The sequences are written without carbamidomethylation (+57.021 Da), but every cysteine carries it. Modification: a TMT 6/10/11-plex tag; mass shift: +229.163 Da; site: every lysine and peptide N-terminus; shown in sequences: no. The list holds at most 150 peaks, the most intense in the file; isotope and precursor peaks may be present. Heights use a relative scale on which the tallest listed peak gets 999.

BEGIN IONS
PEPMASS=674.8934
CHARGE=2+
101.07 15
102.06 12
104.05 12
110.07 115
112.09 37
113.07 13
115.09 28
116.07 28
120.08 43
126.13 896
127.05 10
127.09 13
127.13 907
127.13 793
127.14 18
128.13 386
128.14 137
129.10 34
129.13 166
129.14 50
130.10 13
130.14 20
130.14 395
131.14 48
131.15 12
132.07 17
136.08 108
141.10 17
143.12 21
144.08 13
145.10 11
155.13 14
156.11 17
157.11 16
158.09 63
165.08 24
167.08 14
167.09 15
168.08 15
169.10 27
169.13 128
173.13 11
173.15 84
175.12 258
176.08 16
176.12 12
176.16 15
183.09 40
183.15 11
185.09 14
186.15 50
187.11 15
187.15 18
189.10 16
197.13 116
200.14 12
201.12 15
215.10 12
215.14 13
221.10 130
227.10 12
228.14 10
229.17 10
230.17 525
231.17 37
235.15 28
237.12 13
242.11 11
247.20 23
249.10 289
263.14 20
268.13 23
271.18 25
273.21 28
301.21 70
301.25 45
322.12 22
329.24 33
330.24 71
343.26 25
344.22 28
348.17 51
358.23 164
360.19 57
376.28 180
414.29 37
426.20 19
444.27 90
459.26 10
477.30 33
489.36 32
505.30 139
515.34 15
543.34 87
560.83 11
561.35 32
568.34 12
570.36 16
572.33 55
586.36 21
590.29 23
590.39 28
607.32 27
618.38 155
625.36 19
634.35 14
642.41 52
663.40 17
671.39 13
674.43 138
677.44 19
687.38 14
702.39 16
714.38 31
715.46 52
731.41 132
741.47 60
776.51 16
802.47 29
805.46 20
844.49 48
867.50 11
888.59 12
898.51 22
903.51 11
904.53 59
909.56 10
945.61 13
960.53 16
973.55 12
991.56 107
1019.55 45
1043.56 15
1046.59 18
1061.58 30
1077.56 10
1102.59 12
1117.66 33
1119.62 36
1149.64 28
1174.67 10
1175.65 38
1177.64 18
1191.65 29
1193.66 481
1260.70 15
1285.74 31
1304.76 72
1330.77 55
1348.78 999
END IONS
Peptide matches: {"QFLPSTGTLR": "99%"}
Chemical formula: C58[13C]4H102N15[15N]O17
Mass error: +0.7 ppm
Backbone bonds with an ion: 9 of 9
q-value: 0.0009
Observed mass: 1347.772 Da
Labelled peaks: 101.07: Imm-Q; 112.09: Imm-R-NH3; 120.08: Imm-F; 126.13: tag reporter; 127.13: tag reporter; 127.13: tag reporter; 127.14: tag reporter; 128.13: tag reporter; 128.14: tag reporter; 129.13: tag reporter; 129.14: tag reporter; 130.14: tag reporter; 130.14: tag reporter; 131.14: tag reporter; 131.15: tag reporter; 157.11: y1-H2O+; 158.09: y1-NH3+; 175.12: y1+; 176.12: y1+ isotope; 230.17: tag ion; 231.17: tag ion isotope; 271.18: y2-NH3+; 330.24: a1+; 358.23: b1+; 477.30: a2+; 505.30: b2+; 590.39: a3+; 618.38: b3+; 634.35: y6+; 714.38: y7-NH3+; 731.41: y7+; 802.47: b5+; 844.49: y8+; 903.51: b6+; 960.53: b7+; 973.55: y9-H2O+; 991.56: y9+; 1061.58: b8+; 1174.67: b9+; 1348.78: prec+

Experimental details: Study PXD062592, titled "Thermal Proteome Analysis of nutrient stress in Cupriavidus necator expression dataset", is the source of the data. The analysed material came from Cupriavidus necator H16. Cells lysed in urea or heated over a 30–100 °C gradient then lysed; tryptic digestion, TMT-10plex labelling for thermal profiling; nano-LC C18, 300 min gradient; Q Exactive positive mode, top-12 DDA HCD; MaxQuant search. Recorded for this sample: strain: H16; material: cells. For digestion, trypsin was used. Tandem mass spectra were obtained on Q Exactive. The software merged each recognised isotope cluster into one peak at charge 1.